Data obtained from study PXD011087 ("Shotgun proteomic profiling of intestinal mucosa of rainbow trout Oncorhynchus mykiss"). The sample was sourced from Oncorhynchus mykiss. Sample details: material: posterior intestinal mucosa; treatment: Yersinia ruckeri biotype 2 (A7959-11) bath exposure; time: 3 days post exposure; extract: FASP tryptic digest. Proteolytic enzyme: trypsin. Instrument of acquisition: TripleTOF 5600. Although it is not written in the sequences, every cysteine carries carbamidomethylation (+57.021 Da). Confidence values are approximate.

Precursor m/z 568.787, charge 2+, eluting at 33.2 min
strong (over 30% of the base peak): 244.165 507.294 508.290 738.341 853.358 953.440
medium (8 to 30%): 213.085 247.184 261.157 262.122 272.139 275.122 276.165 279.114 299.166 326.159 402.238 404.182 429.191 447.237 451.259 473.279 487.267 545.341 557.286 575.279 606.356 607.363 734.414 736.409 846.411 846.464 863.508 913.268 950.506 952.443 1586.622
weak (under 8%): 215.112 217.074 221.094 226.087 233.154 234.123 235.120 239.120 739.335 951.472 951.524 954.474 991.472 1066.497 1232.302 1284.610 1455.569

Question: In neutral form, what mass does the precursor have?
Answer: The expression (m/z − 1.00728) × 2 evaluates to 1135.559 Da.

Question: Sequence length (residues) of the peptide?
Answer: Length: 10 residues.

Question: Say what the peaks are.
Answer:
261.157	y2
575.279	y5
738.341	y6
853.358	y7
952.443	y8

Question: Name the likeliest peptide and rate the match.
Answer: ALVDYENANK - 90%

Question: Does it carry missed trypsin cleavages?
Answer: No missed sites.

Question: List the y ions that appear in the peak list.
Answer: y2, y5, y6, y7 and y8.